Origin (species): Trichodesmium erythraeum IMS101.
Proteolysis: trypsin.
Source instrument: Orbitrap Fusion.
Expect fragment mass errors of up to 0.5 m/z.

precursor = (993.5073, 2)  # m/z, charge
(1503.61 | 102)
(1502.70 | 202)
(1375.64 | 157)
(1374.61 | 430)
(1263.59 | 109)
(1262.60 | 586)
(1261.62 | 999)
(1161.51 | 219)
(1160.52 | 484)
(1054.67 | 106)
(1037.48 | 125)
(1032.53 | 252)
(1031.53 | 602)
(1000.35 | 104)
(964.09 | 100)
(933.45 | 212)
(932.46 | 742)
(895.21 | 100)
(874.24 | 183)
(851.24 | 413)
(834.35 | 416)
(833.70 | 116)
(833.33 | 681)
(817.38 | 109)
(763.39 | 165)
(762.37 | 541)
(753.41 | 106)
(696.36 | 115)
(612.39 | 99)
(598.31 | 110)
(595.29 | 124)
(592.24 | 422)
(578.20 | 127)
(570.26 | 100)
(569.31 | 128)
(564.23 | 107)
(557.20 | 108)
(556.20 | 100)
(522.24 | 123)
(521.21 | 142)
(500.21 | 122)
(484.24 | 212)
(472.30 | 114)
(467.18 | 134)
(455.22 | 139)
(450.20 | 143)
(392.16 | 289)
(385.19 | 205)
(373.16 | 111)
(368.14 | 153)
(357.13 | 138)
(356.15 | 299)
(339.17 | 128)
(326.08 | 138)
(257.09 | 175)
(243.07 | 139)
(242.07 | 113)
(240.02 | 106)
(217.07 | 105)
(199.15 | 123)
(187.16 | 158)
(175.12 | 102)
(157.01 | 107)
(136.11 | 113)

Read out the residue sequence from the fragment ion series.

Precursor m/z 993.5073, charge 2+, neutral mass 1985.000 Da.

The y ions, taken from the C-terminus, build up from water plus a proton (19.018):
y1 175.12: +156.10 = R
y3 392.16: +217.04 = a gap that may be C(+57.02) + G (this step gives no order)
y4 521.21: +129.05 = E
y5 592.24: +71.03 = A
y7 762.37: +170.13 = a gap that may be A + V, or G + L/I (this step gives no order)
y8 833.33: +70.96 = A
y9 932.46: +99.13 = V
y10 1031.53: +99.07 = V
y11 1160.52: +128.99 = E
y12 1261.62: +101.10 = T
y13 1374.61: +112.99 = L/I
y14 1502.70: +128.09 = K/Q
Mass difference, last y ion to MH+: 483.31 = unidentified residues

b ions read from the N-terminal end; the starting point is a proton (1.007):
b? 356.15: +355.14 = unidentified residues
b? 484.24: +128.09 = K/Q
b? 612.39: +128.15 = K/Q
b? 1054.67: +442.28 = unidentified residues

Together the steps give [gap 355.14](K/Q)(K/Q)LTEVVA[gap 170.13]AE[gap 217.04]R, with each open stretch written as its mass. Any L could be I.

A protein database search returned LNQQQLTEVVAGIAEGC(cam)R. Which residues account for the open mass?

355.14: LNQ, 355.186 by calculation
170.13: GI, 170.106 by calculation
217.04: GC(cam), 217.052 by calculation
Total: 1985.000 Da calculated, 1985.000 Da from the precursor.

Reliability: 0.99
What each peak is:
175.12 → y1
392.16 → y3
521.21 → y4
592.24 → y5
762.37 → y7
833.33 → y8
932.46 → y9
1031.53 → y10
1160.52 → y11
1261.62 → y12
1374.61 → y13
1502.70 → y14
356.15 → b3
484.24 → b4
612.39 → b5
1054.67 → b9
157.01 → y1-18
339.17 → b3-17
467.18 → b4-17
595.29 → b5-17
1037.48 → b9-17
763.39 → y7 13C
933.45 → y9 13C
1032.53 → y10 13C
1161.51 → y11 13C
1262.60 → y12 13C
1375.64 → y13 13C
1503.61 → y14 13C